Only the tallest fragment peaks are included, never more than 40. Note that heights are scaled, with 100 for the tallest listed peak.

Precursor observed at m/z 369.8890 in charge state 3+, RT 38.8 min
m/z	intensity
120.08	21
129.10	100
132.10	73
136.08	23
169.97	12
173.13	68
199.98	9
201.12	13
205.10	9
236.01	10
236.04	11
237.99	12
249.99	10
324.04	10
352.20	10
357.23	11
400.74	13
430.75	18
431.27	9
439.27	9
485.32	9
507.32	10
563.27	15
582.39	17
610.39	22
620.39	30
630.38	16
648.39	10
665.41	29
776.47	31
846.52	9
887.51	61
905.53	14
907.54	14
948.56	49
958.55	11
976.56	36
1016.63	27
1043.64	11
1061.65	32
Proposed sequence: SLRKYKEAL
Confidence: almost certain
Close rivals: nothing close
Modified residues: none
Error: +0.3 ppm
Backbone bonds with an ion: 6 of 8
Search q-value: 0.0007
Protein match: Rho GDP-dissociation inhibitor 1 (ARHGDIA, P52565)
Observed mass: 1106.645 Da
Stretches of unproven order: S1-L2, K6-E7
Ions assigned: y1 132.10 | imm. Y 136.08 | a2 173.13 | b2 201.12 | b3 357.23 | b4 485.32 | a5 620.39 | b5-H2O 630.38 | b5 648.39 | b7-H2O 887.51 | b7 905.53 | y7 907.54 | a8 948.56 | b8-H2O 958.55 | b8 976.56

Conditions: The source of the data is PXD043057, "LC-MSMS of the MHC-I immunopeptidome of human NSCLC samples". The sample analysed here came from Homo sapiens. Sample details: material: lung tumor tissue; clinical group: non-small cell lung carcinoma; extract: MHC class I immunoprecipitation (W6/32), eluted peptides. Proteolytic digestion was not part of the sample preparation. Source instrument: orbitrap.